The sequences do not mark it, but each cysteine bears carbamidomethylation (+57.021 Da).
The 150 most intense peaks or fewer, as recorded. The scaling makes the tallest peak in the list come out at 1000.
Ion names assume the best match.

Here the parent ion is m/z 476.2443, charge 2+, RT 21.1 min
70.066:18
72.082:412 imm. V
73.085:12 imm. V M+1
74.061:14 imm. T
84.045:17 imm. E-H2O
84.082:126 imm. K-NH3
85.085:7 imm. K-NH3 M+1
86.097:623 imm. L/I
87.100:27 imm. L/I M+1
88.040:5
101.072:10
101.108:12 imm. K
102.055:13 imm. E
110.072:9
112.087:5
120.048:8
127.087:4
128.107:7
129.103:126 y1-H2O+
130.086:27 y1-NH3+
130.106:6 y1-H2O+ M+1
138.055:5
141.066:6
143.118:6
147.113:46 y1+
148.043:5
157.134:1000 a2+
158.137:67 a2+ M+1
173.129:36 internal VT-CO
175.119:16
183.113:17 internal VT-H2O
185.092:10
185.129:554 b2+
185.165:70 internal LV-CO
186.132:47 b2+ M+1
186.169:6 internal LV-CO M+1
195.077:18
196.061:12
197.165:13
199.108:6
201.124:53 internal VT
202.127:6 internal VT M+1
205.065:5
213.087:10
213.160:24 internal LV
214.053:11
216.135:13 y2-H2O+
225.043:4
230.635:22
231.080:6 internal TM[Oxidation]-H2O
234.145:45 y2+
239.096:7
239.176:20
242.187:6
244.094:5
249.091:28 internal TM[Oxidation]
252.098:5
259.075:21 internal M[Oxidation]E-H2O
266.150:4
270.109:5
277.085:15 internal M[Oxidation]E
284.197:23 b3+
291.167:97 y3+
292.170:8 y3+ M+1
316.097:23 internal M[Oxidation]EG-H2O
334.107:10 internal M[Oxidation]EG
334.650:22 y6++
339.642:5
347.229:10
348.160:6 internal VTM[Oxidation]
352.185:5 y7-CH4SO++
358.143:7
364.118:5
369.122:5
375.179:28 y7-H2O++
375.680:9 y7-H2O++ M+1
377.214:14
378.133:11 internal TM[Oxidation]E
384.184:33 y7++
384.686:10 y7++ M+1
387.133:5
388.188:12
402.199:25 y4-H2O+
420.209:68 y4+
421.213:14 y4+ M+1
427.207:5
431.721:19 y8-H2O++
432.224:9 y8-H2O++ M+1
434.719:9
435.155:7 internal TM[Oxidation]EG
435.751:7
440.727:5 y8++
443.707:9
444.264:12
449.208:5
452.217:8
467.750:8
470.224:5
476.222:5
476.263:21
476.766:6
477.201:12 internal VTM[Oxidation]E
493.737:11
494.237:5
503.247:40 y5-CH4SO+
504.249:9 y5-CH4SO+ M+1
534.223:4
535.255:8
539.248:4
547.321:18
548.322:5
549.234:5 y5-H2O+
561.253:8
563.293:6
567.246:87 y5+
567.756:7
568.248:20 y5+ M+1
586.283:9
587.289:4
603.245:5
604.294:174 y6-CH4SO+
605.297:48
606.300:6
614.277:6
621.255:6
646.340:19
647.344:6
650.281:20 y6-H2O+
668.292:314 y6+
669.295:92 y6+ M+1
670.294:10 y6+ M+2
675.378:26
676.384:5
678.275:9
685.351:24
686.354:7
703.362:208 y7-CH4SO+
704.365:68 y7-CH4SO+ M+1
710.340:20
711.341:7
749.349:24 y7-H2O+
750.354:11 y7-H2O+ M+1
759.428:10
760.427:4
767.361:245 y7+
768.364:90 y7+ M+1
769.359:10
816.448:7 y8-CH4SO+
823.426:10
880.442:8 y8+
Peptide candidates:
#1 ALVTM[Oxidation]EGSK: very strong, 99%
Formula: C39H70N10O15S; Intensity explained: 88%; Backbone bonds with an ion: 8 of 8; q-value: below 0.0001; From protein: Fatty acid binding protein 6 (FABP6, A0A671UIH7); Residues: 77-85; Taxon: Sparus aurata; Neutral mass: 950.474 Da; Order taken from the database: none
Another precursor seems to contribute: KITM[Oxidation]DISK, 2+, precursor 476.26. Ions: b2+ 242.187, y3+ 347.229, b5+ 605.297, y6+ 710.340, y7+ 823.426

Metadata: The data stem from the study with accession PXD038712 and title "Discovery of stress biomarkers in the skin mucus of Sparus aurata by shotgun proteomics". Sample: Sparus aurata. Sample details: material: skin mucus; treatment: hypoxia. Enzyme used for proteolysis: trypsin. The measurements were made on Q Exactive.